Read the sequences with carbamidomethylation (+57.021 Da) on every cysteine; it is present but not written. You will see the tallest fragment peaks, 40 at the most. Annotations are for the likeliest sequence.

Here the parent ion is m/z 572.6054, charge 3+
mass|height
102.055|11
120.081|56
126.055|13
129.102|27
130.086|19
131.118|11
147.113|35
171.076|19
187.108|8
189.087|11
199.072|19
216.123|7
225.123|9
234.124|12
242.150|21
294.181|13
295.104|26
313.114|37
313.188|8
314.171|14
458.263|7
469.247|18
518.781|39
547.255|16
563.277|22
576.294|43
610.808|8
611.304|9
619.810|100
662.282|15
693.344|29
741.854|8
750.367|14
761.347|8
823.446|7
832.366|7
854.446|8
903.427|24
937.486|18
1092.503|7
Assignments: 102.055: a1, 120.081: imm. F, 129.102: y1-H2O, 130.086: y1-NH3, 147.113: y1, 189.087: a2, 199.072: b2-H2O, 294.181: y2, 313.114: b3-H2O, 469.247: y8^2, 518.781: y9^2, 576.294: y10^2, 610.808: y11-H2O^2, 611.304: y11-H2O^2+i, 619.810: y11^2, 693.344: y12^2, 741.854: y13-NH3^2, 750.367: y13^2, 823.446: y7, 937.486: y8
Sequence: ESNFSDVNTNRSAFK 99%
Modified residues: none
Formula: C72H110N22O27
Monoisotopic mass: 1714.7911 Da
Precursor mass error: +1.9 ppm
Protein's organism: Homo sapiens
Residues whose order the peaks leave open: E1-S2, T9-A13

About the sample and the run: The sample originates from Homo sapiens. The sample: material: colorectal tissue, microdissected cells (FFPE); clinical group: normal mucosa. The digestion used trypsin. Tandem mass spectra were obtained by HCD.